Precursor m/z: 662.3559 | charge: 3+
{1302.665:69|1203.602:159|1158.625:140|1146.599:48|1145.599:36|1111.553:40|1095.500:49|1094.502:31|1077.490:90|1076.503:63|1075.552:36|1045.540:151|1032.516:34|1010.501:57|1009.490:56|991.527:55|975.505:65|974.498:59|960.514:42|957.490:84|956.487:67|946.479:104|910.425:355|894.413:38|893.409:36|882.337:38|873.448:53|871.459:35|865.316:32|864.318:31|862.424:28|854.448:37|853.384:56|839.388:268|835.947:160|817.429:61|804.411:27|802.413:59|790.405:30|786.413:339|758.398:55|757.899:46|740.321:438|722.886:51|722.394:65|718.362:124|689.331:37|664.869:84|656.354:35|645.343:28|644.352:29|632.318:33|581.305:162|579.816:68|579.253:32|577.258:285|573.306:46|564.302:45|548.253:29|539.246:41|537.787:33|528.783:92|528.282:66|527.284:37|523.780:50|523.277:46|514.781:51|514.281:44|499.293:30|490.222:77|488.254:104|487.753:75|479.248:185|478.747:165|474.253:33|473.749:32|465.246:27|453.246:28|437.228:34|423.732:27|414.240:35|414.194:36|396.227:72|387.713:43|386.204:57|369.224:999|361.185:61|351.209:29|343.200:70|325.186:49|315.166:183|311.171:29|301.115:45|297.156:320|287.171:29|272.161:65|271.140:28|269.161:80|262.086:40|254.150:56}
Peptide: AATAVGADGIIVEVHPDPPR
Confidence: very high
Matched intensity: 42%; Protein's organism: Myxococcus xanthus; Neutral mass: 1984.046 Da; Order not shown by the fragments: A1-T3, A7-D8, G9-I10, P16-D17, P18-R20
Annotation: y3 (369.224), y15++ (786.413), b4-H2O (297.156), b4 (315.166), y5 (581.305), y16++ (835.947), y9 (1045.540), y10 (1158.625), y6 (718.362), y8 (946.479), y12++ (664.869), b5-H2O (396.227), int. ATAV (343.200), y10++ (579.816), int. TAV (272.161), y7 (817.429), int. TAV-H2O (254.150), y14++ iso1 (758.398), y9++ iso1 (523.780), y9++ (523.277), y14++ (757.899), int. GADG (301.115), b5 (414.240), prec-H2O+++ (656.354), y17++ (871.459), a4 (287.171), b6-H2O (453.246), int. VEVH (465.246)
Likely co-fragmented peptide: TC[Carbamidomethyl]KELGIATVAVYSEADR (3+), giving b2 (262.086), y3 (361.185), y4 (490.222), y5 (577.258), b6 (689.331), y6 (740.321), b7 (802.413), y7 (839.388), b8 (873.448), y8 (910.425), b9 (974.498), y9 (1009.490)

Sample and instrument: The biological material was derived from Myxococcus xanthus DK 1622. Sample details: strain: DK1622 background; material: cells. The proteins underwent trypsin digestion. Spectra from Orbitrap Exploris 480, fragmentation method HCD.